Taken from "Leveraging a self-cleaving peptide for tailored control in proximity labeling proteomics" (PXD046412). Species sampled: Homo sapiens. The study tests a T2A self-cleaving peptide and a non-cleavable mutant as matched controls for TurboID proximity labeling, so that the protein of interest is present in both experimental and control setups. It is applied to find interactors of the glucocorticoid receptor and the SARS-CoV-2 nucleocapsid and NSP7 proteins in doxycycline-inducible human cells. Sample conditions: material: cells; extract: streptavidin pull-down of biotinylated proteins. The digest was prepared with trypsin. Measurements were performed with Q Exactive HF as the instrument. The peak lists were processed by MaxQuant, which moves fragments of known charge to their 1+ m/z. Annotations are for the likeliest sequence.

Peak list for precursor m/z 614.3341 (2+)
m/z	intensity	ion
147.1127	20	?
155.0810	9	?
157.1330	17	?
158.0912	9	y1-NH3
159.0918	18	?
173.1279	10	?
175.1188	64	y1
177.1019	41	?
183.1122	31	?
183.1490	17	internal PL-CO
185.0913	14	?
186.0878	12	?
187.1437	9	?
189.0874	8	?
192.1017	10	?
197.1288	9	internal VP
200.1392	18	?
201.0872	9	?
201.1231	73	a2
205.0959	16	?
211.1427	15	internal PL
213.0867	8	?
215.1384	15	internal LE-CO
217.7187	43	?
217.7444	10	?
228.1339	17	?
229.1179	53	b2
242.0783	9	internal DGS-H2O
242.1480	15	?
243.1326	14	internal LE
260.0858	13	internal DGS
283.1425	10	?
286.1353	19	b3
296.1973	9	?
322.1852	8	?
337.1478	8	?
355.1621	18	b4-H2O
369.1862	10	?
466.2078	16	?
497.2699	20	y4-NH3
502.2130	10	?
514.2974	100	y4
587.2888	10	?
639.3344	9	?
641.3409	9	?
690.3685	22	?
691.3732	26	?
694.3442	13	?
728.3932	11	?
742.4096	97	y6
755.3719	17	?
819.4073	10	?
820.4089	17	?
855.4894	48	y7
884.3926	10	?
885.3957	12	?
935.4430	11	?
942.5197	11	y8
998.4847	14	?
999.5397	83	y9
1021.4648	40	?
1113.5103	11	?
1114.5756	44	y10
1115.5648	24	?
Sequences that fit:
- IDGSLEVPLER 0.99
Modified residues: none
Formula: C53H90N14O19
Calculated mass: 1226.6507 Da
Precursor error: +2.4 ppm
Explained intensity: 52%
Bond coverage: 7 of 10
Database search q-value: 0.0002
From protein: Integrator complex subunit 13 (INTS13, Q9NVM9)
Precursor neutral mass: 1226.654 Da